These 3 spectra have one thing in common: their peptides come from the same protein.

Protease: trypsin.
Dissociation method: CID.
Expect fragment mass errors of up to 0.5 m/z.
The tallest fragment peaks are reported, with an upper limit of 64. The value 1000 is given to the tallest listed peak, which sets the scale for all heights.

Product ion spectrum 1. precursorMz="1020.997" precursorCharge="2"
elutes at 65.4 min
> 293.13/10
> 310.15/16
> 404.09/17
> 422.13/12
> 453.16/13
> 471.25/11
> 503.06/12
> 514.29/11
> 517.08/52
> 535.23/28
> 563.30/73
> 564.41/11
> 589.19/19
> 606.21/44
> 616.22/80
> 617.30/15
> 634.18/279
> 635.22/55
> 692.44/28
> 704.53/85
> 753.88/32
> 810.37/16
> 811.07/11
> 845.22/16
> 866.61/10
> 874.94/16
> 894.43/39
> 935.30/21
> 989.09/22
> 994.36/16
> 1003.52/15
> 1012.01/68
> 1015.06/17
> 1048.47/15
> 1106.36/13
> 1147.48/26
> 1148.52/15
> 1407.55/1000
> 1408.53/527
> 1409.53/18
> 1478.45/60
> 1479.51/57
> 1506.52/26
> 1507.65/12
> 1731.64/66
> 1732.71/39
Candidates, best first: {"EYELVPGM[Oxidation]IVSDEPGVYK": 0.98}
Fragment ions: y2 at 310.15, b4-18 at 517.08, b4 at 535.23, y5 at 563.30, y5 13C at 564.41, a5 at 606.21, b5-18 at 616.22, b5-18 13C at 617.30, b5 at 634.18, b5 13C at 635.22, y6 at 692.44, y13^2+ at 704.53, y14^2+ at 753.88, y8 at 894.43, b8 at 935.30, prec-18^2+ at 1012.01, b9 at 1048.47, b10 at 1147.48, b10 13C at 1148.52, y13 at 1407.55, y13 13C at 1408.53, b13 at 1478.45, b13 13C at 1479.51, y14 at 1506.52, y14 13C at 1507.65, b16 at 1731.64, b16 13C at 1732.71

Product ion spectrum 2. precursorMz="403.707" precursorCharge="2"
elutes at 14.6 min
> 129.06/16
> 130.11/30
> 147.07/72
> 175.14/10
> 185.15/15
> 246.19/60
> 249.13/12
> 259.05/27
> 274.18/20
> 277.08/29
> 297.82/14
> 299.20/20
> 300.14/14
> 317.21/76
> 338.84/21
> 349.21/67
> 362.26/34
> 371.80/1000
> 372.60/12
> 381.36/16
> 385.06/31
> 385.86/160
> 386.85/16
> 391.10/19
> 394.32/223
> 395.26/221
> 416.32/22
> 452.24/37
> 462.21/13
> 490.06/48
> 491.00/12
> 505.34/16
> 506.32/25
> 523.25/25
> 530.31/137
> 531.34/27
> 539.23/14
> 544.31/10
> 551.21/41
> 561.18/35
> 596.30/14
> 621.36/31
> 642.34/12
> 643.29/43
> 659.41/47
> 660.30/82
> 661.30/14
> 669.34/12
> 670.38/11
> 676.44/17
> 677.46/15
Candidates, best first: {"M[Oxidation]ENVAVK": 0.99}
Fragment ions: y1-17 at 130.11, y1 at 147.07, y2 at 246.19, b2-18 at 259.05, b2 at 277.08, y3-18 at 299.20, y3 at 317.21, y4 at 416.32, b4 at 490.06, b4 13C at 491.00, y5 at 530.31, y5 13C at 531.34, b5 at 561.18, b6-17 at 643.29, y6 at 659.41, b6 at 660.30, b6 13C at 661.30

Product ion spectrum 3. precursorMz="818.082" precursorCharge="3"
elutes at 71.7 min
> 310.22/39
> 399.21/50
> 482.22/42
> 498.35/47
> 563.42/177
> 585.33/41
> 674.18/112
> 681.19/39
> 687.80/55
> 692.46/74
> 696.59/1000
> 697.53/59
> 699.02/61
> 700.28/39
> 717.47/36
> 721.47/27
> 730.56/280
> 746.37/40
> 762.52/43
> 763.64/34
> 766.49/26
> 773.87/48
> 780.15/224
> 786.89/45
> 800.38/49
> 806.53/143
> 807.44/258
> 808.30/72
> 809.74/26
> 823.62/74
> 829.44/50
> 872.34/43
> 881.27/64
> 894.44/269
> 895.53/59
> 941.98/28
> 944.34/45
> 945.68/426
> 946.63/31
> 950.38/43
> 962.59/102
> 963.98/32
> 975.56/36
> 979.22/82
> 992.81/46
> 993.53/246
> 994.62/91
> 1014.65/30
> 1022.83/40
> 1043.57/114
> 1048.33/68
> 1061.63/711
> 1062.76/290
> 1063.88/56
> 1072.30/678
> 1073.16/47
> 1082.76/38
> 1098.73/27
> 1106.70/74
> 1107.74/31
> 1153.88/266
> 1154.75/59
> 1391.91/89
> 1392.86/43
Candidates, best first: {"EGLKEYELVPGMIVSDEPGVYK": 0.99}
Fragment ions: y2 at 310.22, y5 at 563.42, b12^2+ at 674.18, y6 at 692.46, y13^2+ at 696.59, b13-18^2+ at 721.47, b13^2+ at 730.56, b14^2+ at 780.15, y7 at 807.44, y7 13C at 808.30, b15^2+ at 823.62, b16^2+ at 881.27, y8 at 894.44, y8 13C at 895.53, b17^2+ at 945.68, b8 at 962.59, y9-18 at 975.56, y9 at 993.53, y9 13C at 994.62, b19^2+ at 1022.83, b9-18 at 1043.57, b9 at 1061.63, b9 13C at 1062.76, b20^2+ at 1072.30, y10 at 1106.70, y10 13C at 1107.74, b21^2+ at 1153.88, y13 at 1391.91, y13 13C at 1392.86

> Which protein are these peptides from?
Xaa-Pro aminopeptidase (SAMN02745229_03737, A0A1M6EIM7, Butyrivibrio fibrisolvens).

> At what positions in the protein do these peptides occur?
MENVAVK (14-20), EGLKEYELVPGMIVSDEPGVYK (510-531), EYELVPGMIVSDEPGVYK (514-531).

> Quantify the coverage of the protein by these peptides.
Sequence coverage: 29/618 residues, 5%.